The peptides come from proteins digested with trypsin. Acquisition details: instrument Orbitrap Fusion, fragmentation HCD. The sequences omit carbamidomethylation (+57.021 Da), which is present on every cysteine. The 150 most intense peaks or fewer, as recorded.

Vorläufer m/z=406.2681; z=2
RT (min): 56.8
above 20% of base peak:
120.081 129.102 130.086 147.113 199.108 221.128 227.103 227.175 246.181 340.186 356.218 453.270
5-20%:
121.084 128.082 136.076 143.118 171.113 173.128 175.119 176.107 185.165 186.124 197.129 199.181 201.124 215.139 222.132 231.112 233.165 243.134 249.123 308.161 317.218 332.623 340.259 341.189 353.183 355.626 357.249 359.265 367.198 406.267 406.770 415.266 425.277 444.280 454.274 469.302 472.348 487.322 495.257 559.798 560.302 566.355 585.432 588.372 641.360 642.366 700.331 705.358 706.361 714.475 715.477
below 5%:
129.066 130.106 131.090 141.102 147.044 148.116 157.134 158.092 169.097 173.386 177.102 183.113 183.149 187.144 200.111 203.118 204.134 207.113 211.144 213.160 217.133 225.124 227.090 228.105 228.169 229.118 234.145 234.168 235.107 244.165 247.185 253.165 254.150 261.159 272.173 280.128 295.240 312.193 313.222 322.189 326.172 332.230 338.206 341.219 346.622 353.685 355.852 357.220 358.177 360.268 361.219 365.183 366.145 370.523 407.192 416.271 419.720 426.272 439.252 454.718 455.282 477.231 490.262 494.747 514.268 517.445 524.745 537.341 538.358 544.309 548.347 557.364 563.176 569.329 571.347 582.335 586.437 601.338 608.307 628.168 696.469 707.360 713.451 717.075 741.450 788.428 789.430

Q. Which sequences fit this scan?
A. PEIIIVK - firm, 98%

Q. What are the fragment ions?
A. 129.102 -> y1-H2O, 130.086 -> y1-NH3, 130.106 -> y1-H2O isotope, 131.090 -> y1-NH3 isotope, 147.113 -> y1, 148.116 -> y1 isotope, 199.108 -> a2, 200.111 -> a2 isotope, 227.103 -> b2, 228.105 -> b2 isotope, 228.169 -> y2-H2O, 246.181 -> y2, 247.185 -> y2 isotope, 312.193 -> a3, 338.206 -> internal-EII-H2O, 340.186 -> b3, 340.259 -> internal-III, 341.189 -> b3 isotope, 356.218 -> internal-EII, 357.220 -> internal-EII isotope, 359.265 -> y3, 360.268 -> y3 isotope, 406.267 -> parent(2+), 406.770 -> parent(2+) isotope, 425.277 -> a4, 453.270 -> b4, 454.274 -> b4 isotope, 469.302 -> internal-EIII, 472.348 -> y4, 538.358 -> a5, 548.347 -> b5-H2O, 566.355 -> b5, 585.432 -> y5, 586.437 -> y5 isotope, 696.469 -> y6-H2O, 714.475 -> y6, 715.477 -> y6 isotope

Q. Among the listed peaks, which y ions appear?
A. y1, y2, y3, y4, y5 and y6.

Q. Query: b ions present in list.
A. b2, b3, b4 and b5.